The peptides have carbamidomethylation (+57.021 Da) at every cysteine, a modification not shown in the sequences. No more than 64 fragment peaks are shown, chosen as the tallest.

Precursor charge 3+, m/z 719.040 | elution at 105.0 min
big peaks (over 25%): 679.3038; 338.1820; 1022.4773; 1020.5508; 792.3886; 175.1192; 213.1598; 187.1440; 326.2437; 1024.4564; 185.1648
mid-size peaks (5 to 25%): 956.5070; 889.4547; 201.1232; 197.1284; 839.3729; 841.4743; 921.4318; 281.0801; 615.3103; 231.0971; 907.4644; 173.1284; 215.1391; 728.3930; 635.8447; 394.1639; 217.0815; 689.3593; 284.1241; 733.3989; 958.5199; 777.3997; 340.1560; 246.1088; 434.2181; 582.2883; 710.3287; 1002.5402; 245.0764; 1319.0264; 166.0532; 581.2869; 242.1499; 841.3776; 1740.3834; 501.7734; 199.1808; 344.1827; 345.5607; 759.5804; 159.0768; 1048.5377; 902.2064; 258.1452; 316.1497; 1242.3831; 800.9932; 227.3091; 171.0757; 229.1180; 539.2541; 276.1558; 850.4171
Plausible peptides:
  GPVHTQISSLITELPEDYR: firm, 99%
Formula: C95H151N25O32; Matched intensity: 39%; Backbone bonds with an ion: 9 of 18; From protein: Protein phosphatase 6, regulatory subunit 2b (ppp6r2b, A0A8C4IJW4); Residues: 502-520; Protein's organism: Dicentrarchus labrax; Measured neutral mass: 2154.098 Da
Explained peaks: 679.3038: y5, 338.1820: y2, 1022.4773: y8, 1020.5508: b10, 792.3886: y6, 175.1192: y1, 889.4547: b9-H2O, 921.4318: y7, 907.4644: b9, 733.3989: b7, 340.1560: y5++, 1002.5402: b10-H2O, 501.7734: b10-H2O++, 344.1827: internal ITE

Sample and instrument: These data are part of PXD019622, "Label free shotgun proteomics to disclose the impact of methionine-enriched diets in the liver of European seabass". The biological source of the sample is Dicentrarchus labrax. Experimental condition: material: liver; time: 85 days of feeding. The protease here was trypsin. Acquisition instrument: Q Exactive.